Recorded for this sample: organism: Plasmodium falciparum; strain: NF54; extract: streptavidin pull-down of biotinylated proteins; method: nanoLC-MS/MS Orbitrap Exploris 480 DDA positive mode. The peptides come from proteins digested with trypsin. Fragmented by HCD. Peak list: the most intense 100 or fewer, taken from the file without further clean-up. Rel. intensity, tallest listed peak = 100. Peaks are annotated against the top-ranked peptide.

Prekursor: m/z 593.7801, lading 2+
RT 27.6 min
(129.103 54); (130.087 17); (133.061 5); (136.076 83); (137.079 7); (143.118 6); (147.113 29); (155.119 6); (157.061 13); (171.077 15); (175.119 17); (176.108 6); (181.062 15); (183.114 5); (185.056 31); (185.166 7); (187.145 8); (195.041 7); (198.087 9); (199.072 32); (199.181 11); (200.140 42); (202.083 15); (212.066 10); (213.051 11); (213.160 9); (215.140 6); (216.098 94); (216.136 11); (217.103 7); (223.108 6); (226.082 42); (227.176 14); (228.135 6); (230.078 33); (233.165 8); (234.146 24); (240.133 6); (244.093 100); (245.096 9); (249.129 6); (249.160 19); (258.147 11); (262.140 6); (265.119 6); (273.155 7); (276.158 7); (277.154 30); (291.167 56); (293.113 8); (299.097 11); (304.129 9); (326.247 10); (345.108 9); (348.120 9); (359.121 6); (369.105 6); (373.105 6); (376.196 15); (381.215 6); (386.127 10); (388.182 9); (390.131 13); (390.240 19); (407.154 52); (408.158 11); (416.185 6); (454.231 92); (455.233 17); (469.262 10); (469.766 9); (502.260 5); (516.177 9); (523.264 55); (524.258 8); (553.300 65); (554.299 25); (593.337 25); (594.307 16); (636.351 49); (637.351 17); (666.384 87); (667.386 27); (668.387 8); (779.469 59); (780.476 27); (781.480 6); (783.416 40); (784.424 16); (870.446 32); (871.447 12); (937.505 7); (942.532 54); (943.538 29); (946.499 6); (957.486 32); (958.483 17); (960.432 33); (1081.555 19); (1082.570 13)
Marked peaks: y1 (175.119) | y3 (376.196) | y4 (523.264) | y5 (636.351) | y6 (783.416) | y7 (870.446) | y8 (957.486) | b2 (230.078) | b2-H2O (212.066) | b2-NH3 (213.051) | b3-H2O (299.097) | b4-H2O (386.127) | a2 (202.083) | y5 M+1 (637.351) | y6 M+1 (784.424) | y7 M+1 (871.447) | y8 M+1 (958.483)
Top hit: DNSSFIFSNR
Confidence: 99%
Other contenders: none close
Modified residues: none | Chemical formula: C51H75N15O18 | Precursor mass error: +3.5 ppm | Explained intensity: 18% | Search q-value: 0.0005 | Precursor neutral mass: 1185.546 Da